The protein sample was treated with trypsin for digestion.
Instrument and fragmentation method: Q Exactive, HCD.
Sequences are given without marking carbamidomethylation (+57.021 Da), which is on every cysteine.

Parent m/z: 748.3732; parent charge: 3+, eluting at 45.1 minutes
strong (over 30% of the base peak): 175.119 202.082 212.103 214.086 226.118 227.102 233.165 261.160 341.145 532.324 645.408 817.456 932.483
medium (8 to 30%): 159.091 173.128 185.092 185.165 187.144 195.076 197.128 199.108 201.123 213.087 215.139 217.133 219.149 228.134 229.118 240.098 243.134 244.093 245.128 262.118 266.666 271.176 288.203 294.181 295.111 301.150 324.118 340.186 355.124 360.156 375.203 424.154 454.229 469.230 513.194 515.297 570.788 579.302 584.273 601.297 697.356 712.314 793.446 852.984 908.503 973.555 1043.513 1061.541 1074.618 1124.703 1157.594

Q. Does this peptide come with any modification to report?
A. No, nothing to report.

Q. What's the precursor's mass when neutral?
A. 2242.098 Da [(m/z − 1.00728) × 3].

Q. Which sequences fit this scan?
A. LFNPEIEQDPQDGDIPFIR
How sure: 0.99
Next best: none found

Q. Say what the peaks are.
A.
175.119,y1
185.092,int(DP-CO)
199.108,int(PE-CO)
201.123,int(DI-CO)
212.103,int(NP)
213.087,int(DP)
215.139,int(EI-CO)
217.133,int(PF-CO)
226.118,int(PQ)
227.102,int(PE)
229.118,int(DI)
233.165,a2
243.134,int(EI)
244.093,int(QD)
245.128,int(PF)
261.160,b2
262.118,int(FN)
266.666,y4²⁺
271.176,y2-NH3
288.203,y2
340.186,int(PEI)
341.145,int(NPE)
375.203,b3
454.229,int(NPEI)
469.230,int(PEIE)
513.194,int(PQDGD)
515.297,y4-NH3
532.324,y4
570.788,y10-NH3²⁺
579.302,y10²⁺
584.273,b5-NH3
601.297,b5
645.408,y5
697.356,b6-NH3
712.314,int(PEIEQD)
817.456,y7
932.483,y8
1043.513,y9-NH3
1157.594,y10

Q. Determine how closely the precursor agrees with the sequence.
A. Calculated m/z 748.3708 implies an error of +3.2 ppm.

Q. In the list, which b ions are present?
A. b2, b3 and b5.

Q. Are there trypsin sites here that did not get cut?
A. No missed cleavages.